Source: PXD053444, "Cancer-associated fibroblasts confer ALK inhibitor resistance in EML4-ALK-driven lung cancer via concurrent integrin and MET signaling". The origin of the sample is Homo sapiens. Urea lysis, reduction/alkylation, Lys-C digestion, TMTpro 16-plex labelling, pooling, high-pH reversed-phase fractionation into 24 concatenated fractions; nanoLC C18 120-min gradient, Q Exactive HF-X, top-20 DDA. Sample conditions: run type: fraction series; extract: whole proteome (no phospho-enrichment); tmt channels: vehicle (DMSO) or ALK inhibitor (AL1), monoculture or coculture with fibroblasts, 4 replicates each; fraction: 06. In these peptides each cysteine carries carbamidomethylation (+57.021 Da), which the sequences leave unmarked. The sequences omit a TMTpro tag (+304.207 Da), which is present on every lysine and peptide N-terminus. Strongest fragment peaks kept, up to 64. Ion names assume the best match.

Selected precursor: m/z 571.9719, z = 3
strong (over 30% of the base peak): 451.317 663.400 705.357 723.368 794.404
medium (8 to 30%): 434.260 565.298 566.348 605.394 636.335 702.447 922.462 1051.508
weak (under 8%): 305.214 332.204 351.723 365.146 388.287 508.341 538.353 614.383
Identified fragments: 451.317 = y1 +K, 566.348 = y2 +D, 663.400 = y3 +P, 332.204 = y3²⁺, 434.260 = b1 +E, 565.298 = b2 +M, 636.335 = b3 +A, 723.368 = b4 +S, 794.404 = b5 +A, 922.462 = b6 +Q, 1051.508 = b7 +E, 705.357 = b4-H2O, 305.214 = tag ion
Candidate: EMASAQEPDK - 99%
Elemental formula: C60[13C]14H122N14[15N]4O25S
Calculated monoisotopic mass: 1712.8900 Da
Precursor error: +2.2 ppm
Matched intensity: 85%
Protein's organism: Homo sapiens
Order not fixed by the main ion series: none